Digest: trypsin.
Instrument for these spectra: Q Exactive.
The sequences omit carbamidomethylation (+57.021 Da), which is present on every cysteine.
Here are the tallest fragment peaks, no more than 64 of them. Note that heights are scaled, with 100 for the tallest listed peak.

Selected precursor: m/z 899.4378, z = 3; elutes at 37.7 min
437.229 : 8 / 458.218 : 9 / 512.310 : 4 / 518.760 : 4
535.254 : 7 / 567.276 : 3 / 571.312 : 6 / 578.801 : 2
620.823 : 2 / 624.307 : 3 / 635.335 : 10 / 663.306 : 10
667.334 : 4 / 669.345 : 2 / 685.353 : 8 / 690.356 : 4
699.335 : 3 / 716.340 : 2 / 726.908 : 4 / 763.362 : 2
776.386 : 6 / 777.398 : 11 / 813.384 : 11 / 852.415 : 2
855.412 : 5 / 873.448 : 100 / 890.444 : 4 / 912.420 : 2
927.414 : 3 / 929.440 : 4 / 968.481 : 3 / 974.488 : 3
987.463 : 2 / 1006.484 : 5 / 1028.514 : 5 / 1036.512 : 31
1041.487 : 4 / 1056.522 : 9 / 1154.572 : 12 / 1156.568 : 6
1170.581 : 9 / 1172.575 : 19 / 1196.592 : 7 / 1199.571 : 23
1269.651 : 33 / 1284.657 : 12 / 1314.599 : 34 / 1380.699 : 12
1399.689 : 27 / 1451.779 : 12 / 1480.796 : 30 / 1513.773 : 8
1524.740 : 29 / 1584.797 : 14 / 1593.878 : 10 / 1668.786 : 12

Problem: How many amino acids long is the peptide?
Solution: Residues: 24.

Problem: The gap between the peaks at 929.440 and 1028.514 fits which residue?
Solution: Here the gap is 99.074, a match for valine (V) with its residue mass of 99.068.

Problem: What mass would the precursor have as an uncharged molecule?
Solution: Subtract 1.00728 from the m/z and multiply the result by 3: 2695.292 Da.

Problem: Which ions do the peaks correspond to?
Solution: 535.254 (y5) | 663.306 (y6) | 776.386 (y7) | 873.448 (y8) | 437.229 (y8^2+) | 1036.512 (y9) | 518.760 (y9^2+) | 1199.571 (y10) | 1314.599 (y11) | 1524.740 (y13) | 1668.786 (y15) | 1006.484 (y18^2+) | 458.218 (b4) | 571.312 (b5) | 685.353 (b6) | 929.440 (b8) | 1028.514 (b9) | 1172.575 (b11) | 667.334 (b6-H2O) | 912.420 (b8-NH3) | 1154.572 (b11-H2O)

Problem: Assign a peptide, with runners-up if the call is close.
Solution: LSQEINPM(+15.99)VGSPLDYYPLQSSGER - 0.99

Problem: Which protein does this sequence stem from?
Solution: D-ribulose kinase (XK1, Q8L794), residues 353 to 376 (shared; other genes: 1).

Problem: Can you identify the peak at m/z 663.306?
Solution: The signal at m/z 663.306 is annotated y6: the last 6 residues (QSSGER), charge 1+.